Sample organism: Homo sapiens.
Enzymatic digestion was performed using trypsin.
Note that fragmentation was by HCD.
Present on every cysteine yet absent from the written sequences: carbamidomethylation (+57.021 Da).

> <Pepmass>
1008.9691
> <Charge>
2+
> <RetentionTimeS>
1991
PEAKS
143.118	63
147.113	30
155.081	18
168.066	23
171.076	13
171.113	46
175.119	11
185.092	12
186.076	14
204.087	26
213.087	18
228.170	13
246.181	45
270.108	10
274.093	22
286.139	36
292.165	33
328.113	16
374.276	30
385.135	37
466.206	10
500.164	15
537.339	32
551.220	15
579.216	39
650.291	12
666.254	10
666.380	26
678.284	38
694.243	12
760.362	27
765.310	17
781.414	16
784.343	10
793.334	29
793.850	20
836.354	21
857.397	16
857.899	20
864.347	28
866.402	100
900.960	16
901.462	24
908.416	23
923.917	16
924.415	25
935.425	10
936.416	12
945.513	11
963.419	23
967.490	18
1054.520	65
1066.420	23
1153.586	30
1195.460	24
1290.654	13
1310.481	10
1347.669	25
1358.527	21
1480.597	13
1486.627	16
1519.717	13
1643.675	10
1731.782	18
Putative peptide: AVDPDGDGHVSWDEYKVK (99%)
Modifications: none
Calculated mass: 2015.9225 Da
Source protein: 45 kDa calcium-binding protein (SDF4, Q9BRK5)
Precursor neutral mass: 2015.924 Da
Order taken from the database: A1-V2, P4-D5, G6-D7
Marked peaks: 147.113: y1 | 246.181: y2 | 374.276: y3 | 537.339: y4 | 666.380: y5 | 781.414: y6 | 967.490: y7 | 1054.520: y8 | 1153.586: y9 | 1290.654: y10 | 1347.669: y11 | 1519.717: y13 | 760.362: y13++ | 866.402: y15++ | 923.917: y16++ | 171.113: b2 | 286.139: b3 | 864.347: b9 | 963.419: b10 | 1480.597: b14 | 1643.675: b15 | 228.170: y2-H2O | 857.397: y15-H2O++ | 143.118: a2 | 836.354: a9 | 935.425: a10 | 185.092: int. DP-CO | 213.087: int. DP | 270.108: int. PDG | 292.165: int. YK | 328.113: int. DPD | 385.135: int. DPDG | 579.216: int. PDGDGH | 857.899: y15-H2O++ isotope | 924.415: y16++ isotope